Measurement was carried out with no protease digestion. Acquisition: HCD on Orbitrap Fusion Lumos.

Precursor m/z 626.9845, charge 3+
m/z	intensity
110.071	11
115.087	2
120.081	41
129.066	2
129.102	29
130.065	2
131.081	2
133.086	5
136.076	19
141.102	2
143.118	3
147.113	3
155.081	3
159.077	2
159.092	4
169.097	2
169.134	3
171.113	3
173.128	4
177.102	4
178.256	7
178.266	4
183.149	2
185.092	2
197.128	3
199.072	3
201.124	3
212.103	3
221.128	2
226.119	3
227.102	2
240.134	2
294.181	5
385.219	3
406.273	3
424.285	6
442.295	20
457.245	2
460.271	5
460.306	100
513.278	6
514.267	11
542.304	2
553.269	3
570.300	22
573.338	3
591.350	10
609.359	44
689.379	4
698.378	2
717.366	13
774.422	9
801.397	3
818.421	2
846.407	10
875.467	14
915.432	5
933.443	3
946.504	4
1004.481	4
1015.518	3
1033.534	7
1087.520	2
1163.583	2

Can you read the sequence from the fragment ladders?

A neutral mass of 1877.932 Da follows from the precursor at m/z 626.9845 with charge 3+.

The y series is read from the C-terminus and starts from water plus a proton (19.018):
y1 147.113: +128.095 = K
y2 294.181: +147.068 = F
y3 457.245: +163.064 = Y
y4 514.267: +57.022 = G
y6 774.422: +260.155 = a gap (could be F + L/I, in either order)
y7 875.467: +101.045 = T
y8 946.504: +71.037 = A
y9 1033.534: +87.030 = S
What remains between the final y ion and the whole peptide (MH+)? 845.40 = a gap, not read here

For the b series, read from the N-terminus and start from a proton (1.007):
b? 385.219: +384.212 = a gap, not read here
b? 513.278: +128.059 = Q
b? 570.300: +57.022 = G
b? 717.366: +147.066 = F
b? 846.407: +129.041 = E
b? 933.443: +87.036 = S
b? 1004.481: +71.038 = A

Sequence with mass gaps: [gap 384.212]QGFESAT[gap 260.155]GYFK.

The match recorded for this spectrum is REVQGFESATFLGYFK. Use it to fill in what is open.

- REV: calculated 384.212, observed 384.212
- FL: calculated 260.152, observed 260.155
The whole peptide comes to 1877.931 Da, against 1877.932 measured.

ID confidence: 0.99
Ions assigned: 120.081 immonium F, 129.102 y1-H2O, 136.076 immonium Y, 147.113 y1, 294.181 y2, 385.219 b3, 457.245 y3, 513.278 b4, 514.267 y4, 542.304 a5, 553.269 b10++, 570.300 b5, 717.366 b6, 774.422 y6, 818.421 a7, 846.407 b7, 875.467 y7, 915.432 b8-H2O, 933.443 b8, 946.504 y8, 1004.481 b9, 1015.518 y9-H2O, 1033.534 y9, 1087.520 b10-H2O